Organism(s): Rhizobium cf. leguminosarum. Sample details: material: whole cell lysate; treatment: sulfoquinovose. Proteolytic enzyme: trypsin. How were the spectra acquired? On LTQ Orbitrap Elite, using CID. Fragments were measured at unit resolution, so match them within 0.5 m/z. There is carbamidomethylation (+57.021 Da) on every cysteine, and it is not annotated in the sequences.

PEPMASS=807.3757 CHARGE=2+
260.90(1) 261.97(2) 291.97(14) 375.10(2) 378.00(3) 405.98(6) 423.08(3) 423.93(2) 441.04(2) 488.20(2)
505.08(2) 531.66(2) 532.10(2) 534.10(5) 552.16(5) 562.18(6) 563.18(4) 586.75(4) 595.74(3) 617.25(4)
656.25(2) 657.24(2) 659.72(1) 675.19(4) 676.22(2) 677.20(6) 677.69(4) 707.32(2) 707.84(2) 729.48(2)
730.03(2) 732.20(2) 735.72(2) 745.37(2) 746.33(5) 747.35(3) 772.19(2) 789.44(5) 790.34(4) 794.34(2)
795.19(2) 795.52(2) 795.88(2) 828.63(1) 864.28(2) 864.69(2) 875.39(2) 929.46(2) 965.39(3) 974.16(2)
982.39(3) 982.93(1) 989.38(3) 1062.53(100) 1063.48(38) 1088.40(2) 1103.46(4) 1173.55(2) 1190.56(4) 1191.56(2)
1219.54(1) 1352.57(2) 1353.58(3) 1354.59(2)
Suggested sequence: EMYQPYGQELLDK
Reliability: 99%
Chemical formula: C72H108N16O24S | Calculated mass: 1612.7443 Da | Matched intensity: 61% | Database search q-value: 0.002 | Neutral mass: 1612.737 Da | Residues the ladder does not order: E1-M2, Y6-Q8, D12-K13
Peaks accounted for: 375.10 y3 | 488.20 y4 | 617.25 y5 | 965.39 y8 | 1062.53 y9 | 531.66 y9^2 | 1190.56 y10 | 595.74 y10^2 | 1353.58 y11 | 552.16 b4 | 1352.57 b11 | 1173.55 y10-NH3 | 586.75 y10-H2O^2 | 405.98 b3-H2O | 534.10 b4-H2O | 795.19 b6-NH3 | 1063.48 y9 13C | 1191.56 y10 13C | 1354.59 y11 13C